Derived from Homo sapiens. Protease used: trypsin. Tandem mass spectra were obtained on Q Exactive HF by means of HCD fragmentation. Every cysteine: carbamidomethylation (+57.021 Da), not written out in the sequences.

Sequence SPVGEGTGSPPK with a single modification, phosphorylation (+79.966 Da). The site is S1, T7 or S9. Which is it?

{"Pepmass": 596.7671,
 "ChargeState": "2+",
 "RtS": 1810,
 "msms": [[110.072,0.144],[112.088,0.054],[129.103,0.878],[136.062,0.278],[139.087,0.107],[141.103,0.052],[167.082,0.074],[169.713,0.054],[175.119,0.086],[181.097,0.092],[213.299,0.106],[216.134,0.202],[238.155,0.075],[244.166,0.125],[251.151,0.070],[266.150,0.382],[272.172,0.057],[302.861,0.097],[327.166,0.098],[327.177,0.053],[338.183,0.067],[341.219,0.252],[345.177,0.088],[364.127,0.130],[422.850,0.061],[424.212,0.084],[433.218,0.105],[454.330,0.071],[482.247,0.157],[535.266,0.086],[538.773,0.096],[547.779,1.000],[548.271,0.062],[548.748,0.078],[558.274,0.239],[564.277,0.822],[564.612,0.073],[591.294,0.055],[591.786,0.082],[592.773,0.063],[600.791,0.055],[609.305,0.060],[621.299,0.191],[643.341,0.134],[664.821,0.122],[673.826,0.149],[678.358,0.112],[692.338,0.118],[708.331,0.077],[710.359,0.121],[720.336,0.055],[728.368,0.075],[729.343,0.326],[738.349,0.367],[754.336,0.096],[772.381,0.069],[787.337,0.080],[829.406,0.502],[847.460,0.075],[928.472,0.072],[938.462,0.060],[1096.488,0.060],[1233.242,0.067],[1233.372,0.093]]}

S1 carries the modification: S[+79.9663]PVGEGTGSPPK. Agreement with b3 at 364.127, y7 at 643.341 and y9 at 829.406 is found for S1 but not for T7. Ion(s) b3 at 364.127, y7 at 643.341 and y9 at 829.406: match for S1, no match for S9.

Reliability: 0.99
Peak identities:
* 129.103 = y1-H2O
* 167.082 = b2-H3PO4
* 244.166 = y2
* 266.150 = b3-H3PO4
* 341.219 = y3
* 364.127 = b3
* 547.779 = precursor-H3PO4++
* 643.341 = y7
* 754.336 = b9-H3PO4
* 772.381 = y8
* 829.406 = y9
* 928.472 = y10